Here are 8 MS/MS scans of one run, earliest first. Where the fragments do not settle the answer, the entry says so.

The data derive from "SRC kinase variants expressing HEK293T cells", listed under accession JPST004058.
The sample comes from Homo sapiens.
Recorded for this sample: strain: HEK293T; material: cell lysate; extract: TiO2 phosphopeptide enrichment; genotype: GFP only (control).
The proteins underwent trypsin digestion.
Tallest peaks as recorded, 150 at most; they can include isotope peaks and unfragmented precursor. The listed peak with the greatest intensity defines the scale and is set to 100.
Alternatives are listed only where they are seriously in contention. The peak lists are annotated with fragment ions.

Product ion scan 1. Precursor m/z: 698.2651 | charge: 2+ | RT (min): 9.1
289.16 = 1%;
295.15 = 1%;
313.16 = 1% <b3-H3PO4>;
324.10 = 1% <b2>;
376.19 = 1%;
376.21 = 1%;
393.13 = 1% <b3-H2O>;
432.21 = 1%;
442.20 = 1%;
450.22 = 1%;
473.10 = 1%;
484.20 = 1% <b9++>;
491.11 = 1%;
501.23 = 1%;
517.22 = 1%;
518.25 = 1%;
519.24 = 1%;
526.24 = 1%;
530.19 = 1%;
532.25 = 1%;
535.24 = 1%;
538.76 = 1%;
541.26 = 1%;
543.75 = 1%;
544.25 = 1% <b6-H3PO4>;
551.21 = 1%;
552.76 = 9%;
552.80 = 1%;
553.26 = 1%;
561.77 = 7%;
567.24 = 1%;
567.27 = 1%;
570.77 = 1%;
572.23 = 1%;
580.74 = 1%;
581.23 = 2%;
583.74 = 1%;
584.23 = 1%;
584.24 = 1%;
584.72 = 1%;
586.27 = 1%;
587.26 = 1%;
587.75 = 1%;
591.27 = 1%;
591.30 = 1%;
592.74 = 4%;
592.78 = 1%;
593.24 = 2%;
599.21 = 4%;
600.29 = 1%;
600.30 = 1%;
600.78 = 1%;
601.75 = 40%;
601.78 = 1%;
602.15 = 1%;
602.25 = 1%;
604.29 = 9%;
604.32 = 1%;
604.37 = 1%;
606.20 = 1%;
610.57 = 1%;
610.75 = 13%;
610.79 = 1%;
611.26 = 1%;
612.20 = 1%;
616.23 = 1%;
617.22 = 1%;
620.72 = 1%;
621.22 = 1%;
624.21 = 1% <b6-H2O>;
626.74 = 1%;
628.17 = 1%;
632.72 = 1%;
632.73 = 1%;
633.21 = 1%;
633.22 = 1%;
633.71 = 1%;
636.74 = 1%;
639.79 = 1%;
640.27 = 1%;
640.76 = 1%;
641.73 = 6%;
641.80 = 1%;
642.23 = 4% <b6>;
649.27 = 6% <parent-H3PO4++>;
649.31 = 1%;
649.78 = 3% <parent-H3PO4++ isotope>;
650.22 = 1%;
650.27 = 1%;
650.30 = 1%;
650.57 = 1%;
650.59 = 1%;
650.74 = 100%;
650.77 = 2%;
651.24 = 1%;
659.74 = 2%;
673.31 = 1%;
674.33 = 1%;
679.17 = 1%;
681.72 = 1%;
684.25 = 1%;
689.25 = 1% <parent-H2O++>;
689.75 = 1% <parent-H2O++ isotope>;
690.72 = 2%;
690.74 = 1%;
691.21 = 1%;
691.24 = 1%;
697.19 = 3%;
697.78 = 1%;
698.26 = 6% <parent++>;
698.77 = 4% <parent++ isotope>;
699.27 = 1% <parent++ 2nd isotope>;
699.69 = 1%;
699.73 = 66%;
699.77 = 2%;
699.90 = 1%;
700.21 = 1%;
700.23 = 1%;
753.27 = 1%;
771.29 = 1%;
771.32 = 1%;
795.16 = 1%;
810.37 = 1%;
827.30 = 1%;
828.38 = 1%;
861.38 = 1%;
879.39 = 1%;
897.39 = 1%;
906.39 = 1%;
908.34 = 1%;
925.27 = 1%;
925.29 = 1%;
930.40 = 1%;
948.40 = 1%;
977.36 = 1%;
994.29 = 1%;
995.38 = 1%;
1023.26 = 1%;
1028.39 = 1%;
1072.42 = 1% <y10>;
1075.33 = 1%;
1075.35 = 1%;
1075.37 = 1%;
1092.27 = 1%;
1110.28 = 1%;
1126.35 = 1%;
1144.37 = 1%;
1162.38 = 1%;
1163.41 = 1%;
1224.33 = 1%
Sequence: S[Phospho]RSGSSPEVDS[Phospho]K
Posterior probability: 0.20
Other candidates: SRSGSS[Phospho]PEVDS[Phospho]K (prob. 0.15); SRS[Phospho]GSSPEVDS[Phospho]K (prob. 0.10); SRSGS[Phospho]SPEVDS[Phospho]K (prob. 0.05)

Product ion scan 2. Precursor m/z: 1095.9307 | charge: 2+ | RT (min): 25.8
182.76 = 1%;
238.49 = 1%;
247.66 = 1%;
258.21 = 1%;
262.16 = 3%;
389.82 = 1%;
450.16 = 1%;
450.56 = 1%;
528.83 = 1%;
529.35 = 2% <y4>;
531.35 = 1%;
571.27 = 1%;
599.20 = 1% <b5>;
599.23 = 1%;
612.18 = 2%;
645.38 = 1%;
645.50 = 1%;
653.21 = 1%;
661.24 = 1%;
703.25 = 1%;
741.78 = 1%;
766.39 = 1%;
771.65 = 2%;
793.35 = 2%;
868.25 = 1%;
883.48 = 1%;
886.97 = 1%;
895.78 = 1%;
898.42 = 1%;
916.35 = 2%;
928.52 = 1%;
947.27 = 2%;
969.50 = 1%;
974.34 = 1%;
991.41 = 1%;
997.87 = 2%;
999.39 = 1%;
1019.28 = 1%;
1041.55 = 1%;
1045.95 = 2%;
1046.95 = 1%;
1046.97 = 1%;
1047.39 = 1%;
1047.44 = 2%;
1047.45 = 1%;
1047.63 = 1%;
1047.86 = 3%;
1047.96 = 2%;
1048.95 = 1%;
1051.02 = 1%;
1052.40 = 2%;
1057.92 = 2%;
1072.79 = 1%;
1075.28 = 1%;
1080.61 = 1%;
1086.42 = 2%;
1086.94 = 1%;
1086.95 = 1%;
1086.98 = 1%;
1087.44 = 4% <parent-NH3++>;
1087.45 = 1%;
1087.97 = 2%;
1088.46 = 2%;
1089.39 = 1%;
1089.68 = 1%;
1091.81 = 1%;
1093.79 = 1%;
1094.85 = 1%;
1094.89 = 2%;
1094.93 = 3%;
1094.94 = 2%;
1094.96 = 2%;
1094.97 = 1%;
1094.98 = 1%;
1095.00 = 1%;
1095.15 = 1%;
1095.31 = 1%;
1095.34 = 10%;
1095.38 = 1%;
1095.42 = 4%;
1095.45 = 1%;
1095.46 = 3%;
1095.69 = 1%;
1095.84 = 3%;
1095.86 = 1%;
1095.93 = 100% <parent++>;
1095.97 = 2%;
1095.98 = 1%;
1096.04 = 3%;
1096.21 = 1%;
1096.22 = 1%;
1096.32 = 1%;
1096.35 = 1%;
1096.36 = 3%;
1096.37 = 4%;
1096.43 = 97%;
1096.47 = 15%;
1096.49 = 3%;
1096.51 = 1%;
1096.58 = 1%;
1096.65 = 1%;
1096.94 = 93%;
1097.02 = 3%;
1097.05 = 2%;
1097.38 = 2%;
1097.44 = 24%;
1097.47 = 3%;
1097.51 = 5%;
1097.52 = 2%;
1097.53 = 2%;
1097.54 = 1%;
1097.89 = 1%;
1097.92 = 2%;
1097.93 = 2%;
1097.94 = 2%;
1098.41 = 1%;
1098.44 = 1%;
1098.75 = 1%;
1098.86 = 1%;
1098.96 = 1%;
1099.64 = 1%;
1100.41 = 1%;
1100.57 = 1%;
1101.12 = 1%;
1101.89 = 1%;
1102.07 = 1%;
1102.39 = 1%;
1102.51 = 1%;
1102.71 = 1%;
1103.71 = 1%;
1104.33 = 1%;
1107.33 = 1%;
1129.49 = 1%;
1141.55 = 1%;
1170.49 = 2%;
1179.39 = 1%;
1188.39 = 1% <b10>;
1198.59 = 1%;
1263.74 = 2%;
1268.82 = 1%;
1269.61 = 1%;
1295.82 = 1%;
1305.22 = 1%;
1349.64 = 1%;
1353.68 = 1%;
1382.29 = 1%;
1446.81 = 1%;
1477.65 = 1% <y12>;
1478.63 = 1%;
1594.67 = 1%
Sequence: KT[Phospho]SSDDESEEDEDDLLQR
Posterior probability: 0.25
Other candidates: KTSS[Phospho]DDESEEDEDDLLQR (prob. 0.20); KTS[Phospho]SDDESEEDEDDLLQR (prob. 0.15)

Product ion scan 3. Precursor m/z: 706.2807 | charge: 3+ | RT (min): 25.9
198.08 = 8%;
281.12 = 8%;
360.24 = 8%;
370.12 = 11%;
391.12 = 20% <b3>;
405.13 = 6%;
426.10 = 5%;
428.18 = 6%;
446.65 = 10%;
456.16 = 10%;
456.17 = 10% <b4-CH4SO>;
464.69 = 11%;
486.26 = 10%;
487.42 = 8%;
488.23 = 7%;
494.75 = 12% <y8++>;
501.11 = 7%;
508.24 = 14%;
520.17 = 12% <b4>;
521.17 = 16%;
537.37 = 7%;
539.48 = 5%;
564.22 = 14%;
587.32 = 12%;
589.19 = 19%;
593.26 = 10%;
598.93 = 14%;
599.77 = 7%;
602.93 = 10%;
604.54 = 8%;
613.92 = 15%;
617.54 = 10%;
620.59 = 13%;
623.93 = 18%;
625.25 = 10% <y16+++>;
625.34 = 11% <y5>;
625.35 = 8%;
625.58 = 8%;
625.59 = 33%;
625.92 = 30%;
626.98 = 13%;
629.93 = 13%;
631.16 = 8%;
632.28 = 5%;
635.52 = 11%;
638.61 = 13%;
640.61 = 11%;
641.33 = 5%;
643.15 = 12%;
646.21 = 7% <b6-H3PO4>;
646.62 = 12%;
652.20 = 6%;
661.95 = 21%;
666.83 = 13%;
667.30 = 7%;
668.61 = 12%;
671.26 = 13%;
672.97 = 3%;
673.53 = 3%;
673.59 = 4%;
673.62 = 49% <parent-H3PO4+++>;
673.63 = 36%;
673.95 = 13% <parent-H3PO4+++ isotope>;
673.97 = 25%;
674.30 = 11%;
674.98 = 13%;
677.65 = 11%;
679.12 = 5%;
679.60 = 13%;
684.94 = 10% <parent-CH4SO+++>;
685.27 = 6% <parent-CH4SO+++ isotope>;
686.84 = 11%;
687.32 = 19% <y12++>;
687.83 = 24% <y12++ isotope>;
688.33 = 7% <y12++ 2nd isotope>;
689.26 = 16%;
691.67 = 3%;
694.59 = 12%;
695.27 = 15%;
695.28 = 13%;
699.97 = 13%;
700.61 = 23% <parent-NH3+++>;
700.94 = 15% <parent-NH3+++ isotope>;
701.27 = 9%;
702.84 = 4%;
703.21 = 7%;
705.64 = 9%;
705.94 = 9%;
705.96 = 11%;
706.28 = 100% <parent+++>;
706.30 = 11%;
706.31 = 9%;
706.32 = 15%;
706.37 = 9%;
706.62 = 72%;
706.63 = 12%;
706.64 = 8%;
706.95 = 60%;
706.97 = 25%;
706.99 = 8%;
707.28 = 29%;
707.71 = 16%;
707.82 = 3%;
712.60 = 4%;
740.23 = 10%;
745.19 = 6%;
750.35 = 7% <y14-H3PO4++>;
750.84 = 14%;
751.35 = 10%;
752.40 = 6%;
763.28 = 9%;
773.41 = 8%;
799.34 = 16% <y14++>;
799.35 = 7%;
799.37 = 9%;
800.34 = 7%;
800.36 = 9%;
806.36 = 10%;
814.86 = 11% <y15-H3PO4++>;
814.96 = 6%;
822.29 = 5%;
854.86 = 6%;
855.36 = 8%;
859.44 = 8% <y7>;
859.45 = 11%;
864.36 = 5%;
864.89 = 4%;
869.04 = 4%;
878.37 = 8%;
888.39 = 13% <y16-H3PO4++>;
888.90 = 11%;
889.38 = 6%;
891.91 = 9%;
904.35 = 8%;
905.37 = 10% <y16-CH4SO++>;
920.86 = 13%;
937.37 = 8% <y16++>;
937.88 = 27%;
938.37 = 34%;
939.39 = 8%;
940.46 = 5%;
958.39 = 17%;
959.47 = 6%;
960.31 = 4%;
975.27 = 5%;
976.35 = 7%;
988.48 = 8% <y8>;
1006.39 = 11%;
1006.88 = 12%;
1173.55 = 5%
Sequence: DQM[Oxidation]EGS[Phospho]PNSSESFEHIAR
Posterior probability: 0.90
Other candidates: nothing close
Modified residues: oxidation on M3 and phosphorylation on S6
Calculated mass: 2115.8205 Da
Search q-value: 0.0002

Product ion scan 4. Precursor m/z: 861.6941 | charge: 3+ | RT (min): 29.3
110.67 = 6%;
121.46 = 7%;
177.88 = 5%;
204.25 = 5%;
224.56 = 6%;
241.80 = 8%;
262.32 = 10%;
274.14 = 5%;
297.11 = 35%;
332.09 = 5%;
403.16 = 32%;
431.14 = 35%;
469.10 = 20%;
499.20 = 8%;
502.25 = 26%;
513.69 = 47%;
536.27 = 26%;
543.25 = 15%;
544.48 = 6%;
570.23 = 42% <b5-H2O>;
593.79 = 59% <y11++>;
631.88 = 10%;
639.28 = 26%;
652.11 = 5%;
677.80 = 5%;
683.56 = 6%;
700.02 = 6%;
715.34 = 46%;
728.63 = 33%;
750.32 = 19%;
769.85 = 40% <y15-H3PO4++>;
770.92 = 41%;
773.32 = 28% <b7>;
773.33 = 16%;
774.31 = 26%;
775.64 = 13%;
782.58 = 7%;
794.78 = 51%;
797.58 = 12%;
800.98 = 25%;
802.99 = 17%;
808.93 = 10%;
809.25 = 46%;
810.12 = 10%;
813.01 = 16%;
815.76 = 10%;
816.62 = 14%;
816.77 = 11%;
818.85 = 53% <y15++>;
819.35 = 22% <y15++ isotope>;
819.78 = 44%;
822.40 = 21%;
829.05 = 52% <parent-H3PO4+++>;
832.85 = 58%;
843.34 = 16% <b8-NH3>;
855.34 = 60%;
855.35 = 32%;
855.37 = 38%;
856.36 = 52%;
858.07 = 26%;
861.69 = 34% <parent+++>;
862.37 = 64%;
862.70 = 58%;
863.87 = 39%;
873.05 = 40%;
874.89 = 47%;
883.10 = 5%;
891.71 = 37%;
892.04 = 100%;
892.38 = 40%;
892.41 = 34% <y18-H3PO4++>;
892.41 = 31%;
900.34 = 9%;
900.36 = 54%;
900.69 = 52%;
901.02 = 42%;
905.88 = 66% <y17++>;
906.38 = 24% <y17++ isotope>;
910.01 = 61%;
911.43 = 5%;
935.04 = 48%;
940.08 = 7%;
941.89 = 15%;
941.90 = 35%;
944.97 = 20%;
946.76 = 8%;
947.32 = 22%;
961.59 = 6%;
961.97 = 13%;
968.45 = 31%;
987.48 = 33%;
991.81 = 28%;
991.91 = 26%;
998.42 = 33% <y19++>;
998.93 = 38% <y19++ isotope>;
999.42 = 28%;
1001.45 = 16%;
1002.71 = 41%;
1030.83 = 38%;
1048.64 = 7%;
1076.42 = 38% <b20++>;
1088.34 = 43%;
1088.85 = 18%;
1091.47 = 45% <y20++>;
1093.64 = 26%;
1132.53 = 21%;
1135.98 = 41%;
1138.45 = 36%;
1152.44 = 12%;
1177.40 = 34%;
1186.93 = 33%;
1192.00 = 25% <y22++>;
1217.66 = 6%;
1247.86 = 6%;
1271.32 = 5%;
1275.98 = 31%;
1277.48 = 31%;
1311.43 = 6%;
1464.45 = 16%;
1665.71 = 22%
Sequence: [Acetyl]-ASNSWNASSS[Phospho]PGEAREDGPEGLDK
Posterior probability: 0.85
Other candidates: nothing close
Modified residues: acetylation on the N-terminus and phosphorylation on S10
Calculated mass: 2582.0558 Da
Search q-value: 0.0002

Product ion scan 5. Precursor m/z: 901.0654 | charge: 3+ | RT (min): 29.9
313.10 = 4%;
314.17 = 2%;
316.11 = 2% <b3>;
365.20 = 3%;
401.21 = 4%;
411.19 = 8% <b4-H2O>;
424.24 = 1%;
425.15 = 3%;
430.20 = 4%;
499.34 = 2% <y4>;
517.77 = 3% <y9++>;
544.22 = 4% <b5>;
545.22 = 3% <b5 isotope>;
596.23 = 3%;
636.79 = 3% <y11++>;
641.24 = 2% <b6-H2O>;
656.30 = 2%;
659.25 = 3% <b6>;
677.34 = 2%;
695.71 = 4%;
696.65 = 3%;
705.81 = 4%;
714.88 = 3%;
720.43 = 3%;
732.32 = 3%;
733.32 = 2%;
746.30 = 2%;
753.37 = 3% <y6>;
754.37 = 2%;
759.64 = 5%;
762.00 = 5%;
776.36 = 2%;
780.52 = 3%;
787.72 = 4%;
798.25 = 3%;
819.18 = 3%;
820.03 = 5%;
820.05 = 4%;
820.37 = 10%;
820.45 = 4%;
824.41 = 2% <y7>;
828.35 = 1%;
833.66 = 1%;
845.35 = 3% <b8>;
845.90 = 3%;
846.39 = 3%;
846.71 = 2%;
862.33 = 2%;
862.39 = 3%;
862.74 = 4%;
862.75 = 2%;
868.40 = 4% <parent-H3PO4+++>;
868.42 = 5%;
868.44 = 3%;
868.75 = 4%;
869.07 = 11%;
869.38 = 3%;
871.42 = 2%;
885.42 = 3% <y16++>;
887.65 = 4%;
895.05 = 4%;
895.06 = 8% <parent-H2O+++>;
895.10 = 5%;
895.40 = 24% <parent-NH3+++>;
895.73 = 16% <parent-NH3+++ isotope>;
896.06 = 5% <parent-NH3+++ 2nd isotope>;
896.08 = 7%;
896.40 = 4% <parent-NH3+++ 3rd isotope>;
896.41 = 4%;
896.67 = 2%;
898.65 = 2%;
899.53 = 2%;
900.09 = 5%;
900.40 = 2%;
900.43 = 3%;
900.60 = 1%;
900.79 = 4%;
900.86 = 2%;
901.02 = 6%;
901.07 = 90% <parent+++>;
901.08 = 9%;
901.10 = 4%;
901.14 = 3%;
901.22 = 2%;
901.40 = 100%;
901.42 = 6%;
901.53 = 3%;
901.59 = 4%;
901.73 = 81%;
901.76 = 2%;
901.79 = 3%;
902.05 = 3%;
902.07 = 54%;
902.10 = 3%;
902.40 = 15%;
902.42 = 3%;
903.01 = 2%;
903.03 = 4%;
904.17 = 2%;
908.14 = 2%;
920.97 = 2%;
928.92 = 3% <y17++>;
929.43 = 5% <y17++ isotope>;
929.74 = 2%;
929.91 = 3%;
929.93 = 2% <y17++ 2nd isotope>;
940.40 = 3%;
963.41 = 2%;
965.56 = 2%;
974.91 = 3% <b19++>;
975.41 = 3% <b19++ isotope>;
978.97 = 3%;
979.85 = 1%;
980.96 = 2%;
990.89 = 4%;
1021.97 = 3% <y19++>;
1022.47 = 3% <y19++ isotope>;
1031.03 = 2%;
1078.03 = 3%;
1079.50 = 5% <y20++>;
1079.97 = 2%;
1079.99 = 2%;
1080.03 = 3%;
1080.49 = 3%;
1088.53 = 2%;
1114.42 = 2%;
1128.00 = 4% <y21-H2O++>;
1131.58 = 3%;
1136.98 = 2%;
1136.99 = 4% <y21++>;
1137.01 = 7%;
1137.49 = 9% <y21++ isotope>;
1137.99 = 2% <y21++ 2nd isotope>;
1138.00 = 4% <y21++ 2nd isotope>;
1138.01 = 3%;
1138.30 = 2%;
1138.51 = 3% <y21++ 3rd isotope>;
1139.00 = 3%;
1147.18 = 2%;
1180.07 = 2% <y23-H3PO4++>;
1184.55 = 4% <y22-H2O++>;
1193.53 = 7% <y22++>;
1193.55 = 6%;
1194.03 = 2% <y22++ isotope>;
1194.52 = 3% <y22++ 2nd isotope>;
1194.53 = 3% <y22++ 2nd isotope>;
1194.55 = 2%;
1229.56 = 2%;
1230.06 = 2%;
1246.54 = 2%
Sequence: EDALDDSVSSSSVHAS[Phospho]PLASS[Phospho]PVRK
Posterior probability: 0.70
Other candidates: EDALDDSVSSSSVHAS[Phospho]PLAS[Phospho]SPVRK (prob. 0.15)

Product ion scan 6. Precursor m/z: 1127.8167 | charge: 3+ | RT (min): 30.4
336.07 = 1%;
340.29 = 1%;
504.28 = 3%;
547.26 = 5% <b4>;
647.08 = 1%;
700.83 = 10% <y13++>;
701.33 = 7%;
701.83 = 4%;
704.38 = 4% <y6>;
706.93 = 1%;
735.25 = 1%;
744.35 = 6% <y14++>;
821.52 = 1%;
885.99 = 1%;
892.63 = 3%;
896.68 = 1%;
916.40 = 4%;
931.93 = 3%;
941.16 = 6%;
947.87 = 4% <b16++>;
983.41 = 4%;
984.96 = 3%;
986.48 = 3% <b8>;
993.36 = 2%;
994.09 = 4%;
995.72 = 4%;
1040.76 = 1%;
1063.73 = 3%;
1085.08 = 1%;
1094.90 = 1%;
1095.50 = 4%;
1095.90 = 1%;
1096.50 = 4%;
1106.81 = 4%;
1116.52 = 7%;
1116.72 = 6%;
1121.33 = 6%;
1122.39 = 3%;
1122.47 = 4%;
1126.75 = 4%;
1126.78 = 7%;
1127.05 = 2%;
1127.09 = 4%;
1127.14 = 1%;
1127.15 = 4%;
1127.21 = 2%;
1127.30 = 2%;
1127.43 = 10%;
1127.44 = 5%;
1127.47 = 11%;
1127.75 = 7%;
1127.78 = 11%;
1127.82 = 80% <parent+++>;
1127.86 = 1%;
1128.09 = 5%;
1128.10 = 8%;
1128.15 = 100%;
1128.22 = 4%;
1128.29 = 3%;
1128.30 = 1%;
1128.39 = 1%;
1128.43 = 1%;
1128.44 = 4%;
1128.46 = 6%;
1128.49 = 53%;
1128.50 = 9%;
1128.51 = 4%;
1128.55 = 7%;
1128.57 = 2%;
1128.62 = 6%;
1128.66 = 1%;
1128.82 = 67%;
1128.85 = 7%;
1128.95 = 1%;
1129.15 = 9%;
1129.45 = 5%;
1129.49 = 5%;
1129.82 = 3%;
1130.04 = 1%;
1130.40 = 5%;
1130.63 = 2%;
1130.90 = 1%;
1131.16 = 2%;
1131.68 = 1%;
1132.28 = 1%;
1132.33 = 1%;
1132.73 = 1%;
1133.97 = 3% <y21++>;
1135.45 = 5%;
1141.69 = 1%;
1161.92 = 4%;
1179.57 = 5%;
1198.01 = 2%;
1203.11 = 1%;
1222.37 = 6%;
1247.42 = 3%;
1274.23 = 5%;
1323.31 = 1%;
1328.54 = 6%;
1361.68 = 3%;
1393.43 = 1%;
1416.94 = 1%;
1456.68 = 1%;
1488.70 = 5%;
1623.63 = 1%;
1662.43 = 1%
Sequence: FRENPDQVEPEDGS[Phospho]DVSPGPNSEDSIEEVK
Posterior probability: 0.30
Other candidates: FRENPDQVEPEDGSDVS[Phospho]PGPNSEDSIEEVK (prob. 0.25)

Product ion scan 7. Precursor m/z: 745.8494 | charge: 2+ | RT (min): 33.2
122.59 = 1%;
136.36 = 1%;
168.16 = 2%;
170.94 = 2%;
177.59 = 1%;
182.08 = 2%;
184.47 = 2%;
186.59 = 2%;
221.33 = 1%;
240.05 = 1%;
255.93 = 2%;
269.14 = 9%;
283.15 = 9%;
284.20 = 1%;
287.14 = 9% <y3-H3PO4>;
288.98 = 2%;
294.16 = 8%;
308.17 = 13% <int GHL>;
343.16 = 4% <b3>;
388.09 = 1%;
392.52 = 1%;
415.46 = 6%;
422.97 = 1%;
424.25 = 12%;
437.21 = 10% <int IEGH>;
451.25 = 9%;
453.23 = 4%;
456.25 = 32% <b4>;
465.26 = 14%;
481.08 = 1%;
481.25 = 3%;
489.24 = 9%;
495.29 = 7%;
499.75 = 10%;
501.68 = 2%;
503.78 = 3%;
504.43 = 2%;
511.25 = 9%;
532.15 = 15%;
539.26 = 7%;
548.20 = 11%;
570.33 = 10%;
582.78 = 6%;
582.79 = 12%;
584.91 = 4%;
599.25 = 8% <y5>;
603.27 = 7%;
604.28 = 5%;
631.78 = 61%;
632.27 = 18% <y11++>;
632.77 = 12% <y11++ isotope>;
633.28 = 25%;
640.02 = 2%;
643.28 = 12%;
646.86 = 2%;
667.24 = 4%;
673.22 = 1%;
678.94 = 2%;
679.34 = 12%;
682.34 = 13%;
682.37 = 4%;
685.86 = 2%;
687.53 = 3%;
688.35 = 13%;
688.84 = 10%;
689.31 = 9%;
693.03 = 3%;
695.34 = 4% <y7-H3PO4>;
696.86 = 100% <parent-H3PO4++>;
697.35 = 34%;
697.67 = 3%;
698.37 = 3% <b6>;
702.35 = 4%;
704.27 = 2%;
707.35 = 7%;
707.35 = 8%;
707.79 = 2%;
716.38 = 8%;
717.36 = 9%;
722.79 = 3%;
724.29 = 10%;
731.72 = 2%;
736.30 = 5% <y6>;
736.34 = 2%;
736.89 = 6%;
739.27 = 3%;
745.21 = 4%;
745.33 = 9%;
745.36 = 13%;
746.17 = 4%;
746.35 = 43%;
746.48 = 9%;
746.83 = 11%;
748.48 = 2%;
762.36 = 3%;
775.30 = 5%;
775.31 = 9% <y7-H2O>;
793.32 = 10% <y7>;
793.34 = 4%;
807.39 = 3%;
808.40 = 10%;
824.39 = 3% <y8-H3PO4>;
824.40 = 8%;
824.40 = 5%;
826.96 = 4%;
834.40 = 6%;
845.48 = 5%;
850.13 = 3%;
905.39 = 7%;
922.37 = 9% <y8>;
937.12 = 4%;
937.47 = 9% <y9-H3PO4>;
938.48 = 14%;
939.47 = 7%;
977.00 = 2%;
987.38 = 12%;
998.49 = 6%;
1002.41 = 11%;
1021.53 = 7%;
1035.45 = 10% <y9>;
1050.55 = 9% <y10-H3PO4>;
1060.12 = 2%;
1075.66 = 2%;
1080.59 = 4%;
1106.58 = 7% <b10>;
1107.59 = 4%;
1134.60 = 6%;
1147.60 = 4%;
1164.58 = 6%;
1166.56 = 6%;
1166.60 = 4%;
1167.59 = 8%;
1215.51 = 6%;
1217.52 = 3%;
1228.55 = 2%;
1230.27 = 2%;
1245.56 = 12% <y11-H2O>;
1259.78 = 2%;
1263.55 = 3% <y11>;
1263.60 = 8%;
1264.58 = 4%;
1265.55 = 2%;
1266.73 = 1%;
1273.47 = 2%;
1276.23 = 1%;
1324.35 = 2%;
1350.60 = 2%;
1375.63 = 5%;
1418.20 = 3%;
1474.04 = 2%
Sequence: VQDLIEGHLTAS[Phospho]Q
Posterior probability: 0.98
Other candidates: nothing close
Modified residues: phosphorylation on S12
Calculated mass: 1489.6814 Da
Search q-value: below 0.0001

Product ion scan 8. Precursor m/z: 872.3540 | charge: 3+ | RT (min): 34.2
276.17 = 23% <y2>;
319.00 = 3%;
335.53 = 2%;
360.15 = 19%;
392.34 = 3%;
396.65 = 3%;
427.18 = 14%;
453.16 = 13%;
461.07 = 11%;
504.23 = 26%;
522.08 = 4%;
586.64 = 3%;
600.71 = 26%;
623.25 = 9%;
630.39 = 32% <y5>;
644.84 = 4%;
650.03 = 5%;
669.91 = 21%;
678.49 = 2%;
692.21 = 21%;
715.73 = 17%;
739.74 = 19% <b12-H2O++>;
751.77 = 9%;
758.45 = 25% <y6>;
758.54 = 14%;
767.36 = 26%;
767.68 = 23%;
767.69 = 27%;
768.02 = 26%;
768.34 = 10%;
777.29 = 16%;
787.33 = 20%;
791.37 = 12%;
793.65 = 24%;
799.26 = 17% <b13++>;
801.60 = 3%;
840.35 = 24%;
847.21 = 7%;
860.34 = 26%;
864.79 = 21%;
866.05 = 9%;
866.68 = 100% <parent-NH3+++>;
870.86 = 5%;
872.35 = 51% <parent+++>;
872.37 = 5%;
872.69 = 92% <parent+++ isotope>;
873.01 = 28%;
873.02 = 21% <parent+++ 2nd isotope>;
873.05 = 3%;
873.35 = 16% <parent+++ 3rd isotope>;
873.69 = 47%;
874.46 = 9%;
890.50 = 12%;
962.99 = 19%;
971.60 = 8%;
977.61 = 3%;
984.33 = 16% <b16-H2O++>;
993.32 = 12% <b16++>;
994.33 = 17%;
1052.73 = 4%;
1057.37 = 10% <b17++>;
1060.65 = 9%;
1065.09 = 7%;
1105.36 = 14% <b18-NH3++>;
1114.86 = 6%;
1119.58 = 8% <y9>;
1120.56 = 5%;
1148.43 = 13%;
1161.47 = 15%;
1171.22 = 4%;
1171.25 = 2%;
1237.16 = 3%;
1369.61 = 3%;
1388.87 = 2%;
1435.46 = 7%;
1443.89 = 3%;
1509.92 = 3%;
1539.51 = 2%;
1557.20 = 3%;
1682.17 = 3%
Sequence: EETEENS[Phospho]HC[Carbamidomethyl]DANTEMQQILTR
Posterior probability: 0.60
Other candidates: EET[Phospho]EENSHC[Carbamidomethyl]DANTEMQQILTR (prob. 0.25)